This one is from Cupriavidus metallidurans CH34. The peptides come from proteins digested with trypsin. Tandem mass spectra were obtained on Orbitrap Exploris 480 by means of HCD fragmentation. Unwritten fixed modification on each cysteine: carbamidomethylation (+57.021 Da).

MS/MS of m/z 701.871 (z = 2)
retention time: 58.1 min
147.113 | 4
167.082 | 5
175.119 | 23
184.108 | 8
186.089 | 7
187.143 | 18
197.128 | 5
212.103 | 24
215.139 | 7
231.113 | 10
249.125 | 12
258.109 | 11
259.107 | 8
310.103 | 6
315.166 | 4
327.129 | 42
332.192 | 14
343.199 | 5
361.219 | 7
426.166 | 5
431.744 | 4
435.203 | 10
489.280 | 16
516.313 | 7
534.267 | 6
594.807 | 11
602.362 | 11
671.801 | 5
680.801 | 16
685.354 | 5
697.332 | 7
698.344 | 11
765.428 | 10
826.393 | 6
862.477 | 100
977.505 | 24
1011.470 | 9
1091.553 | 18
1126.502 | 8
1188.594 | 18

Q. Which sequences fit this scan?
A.
1. ITPNDPYIQSVR, confident, 99%

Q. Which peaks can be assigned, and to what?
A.
| m/z | ion |
|---|---|
| 175.119 | y1 |
| 184.108 | internal-PN-CO |
| 187.143 | a2 |
| 197.128 | b2-H2O |
| 212.103 | internal-PN |
| 215.139 | b2 |
| 315.166 | internal-QSV |
| 327.129 | internal-PND |
| 361.219 | y3 |
| 431.744 | y7++ |
| 489.280 | y4 |
| 594.807 | y10++ |
| 602.362 | y5 |
| 765.428 | y6 |
| 862.477 | y7 |
| 977.505 | y8 |
| 1091.553 | y9 |
| 1188.594 | y10 |

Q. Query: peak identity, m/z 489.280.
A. The m/z 489.280 peak is y4, meaning the last 4 residues (QSVR), charge 1+.